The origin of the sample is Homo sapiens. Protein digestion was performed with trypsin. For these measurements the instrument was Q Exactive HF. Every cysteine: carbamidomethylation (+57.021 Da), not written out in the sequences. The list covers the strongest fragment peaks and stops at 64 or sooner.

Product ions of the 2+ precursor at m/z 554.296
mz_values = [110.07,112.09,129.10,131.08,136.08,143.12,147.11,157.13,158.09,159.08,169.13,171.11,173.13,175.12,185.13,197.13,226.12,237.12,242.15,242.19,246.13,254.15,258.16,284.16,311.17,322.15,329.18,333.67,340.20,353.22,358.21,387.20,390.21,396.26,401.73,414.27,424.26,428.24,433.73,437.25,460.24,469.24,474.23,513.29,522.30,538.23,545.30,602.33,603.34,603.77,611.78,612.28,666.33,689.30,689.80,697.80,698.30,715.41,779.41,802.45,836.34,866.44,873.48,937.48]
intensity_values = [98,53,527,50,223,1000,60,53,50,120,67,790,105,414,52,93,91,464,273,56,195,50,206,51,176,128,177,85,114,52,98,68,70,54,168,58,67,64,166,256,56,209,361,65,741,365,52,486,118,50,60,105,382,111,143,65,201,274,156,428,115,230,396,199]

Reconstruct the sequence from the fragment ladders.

The precursor at m/z 554.296 with charge 2+ has a neutral mass of 1106.577 Da.

Take water plus a proton (19.018) as the start and read the y series from the C-terminus:
y1 175.12: +156.10 = R
y2 322.15: +147.03 = M(+15.99)
y4 538.23: +216.08 = perhaps D + T, or E + S (order unknown)
y5 666.33: +128.10 = K
y6 779.41: +113.08 = L/I
y7 866.44: +87.03 = S
y8 937.48: +71.04 = A
Subtracting the last y ion from MH+: 170.10 = perhaps A + V, or G + L/I (order unknown)

b series | from N-terminus | start H+ (1.007):
b2 171.11: +170.10 = perhaps A + V, or G + L/I (order unknown)
b3 242.15: +71.04 = A
b4 329.18: +87.03 = S

That gives [gap 170.10]ASLK[gap 216.08]M[Oxidation]R; these steps do not settle the rest. Read L as L or I.

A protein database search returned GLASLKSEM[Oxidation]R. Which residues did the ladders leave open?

- GL: calculated 170.106, observed 170.10
- SE: calculated 216.075, observed 216.08
The whole peptide comes to 1106.575 Da, against 1106.577 measured.

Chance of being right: 99%
Fragment annotation: 143.12 (a2), 171.11 (b2), 522.30 (prec-CH4SO^2), 602.33 (y5-CH4SO), 802.45 (y7-CH4SO), 175.12 (y1), 873.48 (y8-CH4SO), 666.33 (y5), 538.23 (y4), 474.23 (y4-CH4SO), 715.41 (y6-CH4SO), 242.15 (b3), 437.25 (y8-CH4SO^2), 866.44 (y7), 469.24 (y8^2), 258.16 (y2-CH4SO), 937.48 (y8), 329.18 (b4), 311.17 (b4-H2O), 401.73 (y7-CH4SO^2), 433.73 (y7^2), 779.41 (y6), 322.15 (y2), 159.08 (internal AS), 358.21 (y6-CH4SO^2), 333.67 (y5^2), 390.21 (y6^2), 387.20 (y3-CH4SO), 424.26 (b5-H2O), 242.19 (internal LK), 460.24 (y8-H2O^2), 157.13 (internal LA-CO), 112.09 (imm. R-NH3), 185.13 (internal LA), 545.30 (prec-H2O^2), 158.09 (y1-NH3), 131.08 (internal AS-CO)